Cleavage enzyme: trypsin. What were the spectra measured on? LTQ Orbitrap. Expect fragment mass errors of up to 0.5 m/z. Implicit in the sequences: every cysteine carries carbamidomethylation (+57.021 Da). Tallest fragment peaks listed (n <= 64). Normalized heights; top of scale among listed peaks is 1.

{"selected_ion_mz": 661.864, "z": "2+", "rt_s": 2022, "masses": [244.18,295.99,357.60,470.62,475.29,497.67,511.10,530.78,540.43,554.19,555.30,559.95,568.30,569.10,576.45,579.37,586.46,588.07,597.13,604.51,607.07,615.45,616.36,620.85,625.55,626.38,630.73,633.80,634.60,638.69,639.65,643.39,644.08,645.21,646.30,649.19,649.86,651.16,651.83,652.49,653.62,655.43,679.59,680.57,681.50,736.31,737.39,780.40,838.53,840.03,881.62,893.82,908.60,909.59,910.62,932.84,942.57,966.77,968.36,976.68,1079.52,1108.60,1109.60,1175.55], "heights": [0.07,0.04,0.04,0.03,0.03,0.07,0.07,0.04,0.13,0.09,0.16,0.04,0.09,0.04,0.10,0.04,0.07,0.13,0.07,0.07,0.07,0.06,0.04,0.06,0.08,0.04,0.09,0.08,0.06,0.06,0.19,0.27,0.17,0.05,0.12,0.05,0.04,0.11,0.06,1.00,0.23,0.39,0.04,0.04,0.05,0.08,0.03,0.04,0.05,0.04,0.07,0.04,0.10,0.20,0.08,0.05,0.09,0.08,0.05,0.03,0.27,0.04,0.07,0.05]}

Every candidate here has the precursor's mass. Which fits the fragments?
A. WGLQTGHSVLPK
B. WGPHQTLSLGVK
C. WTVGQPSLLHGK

WGLQTGHSVLPK (A). Count of matched b and y ions: 12 for A, 6 for B and 2 for C.

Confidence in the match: 99%
Peaks accounted for: 652.49 = precursor-H2O++ | 1079.52 = b10 or y10 | 643.39 = b6 | 540.43 = y10++ or b10++ | 568.30 = b5-H2O | 625.55 = b6-H2O | 586.46 = b5 | 838.53 = y8 | 680.57 = y6 | 780.40 = b7 | 569.10 = b5-H2O isotope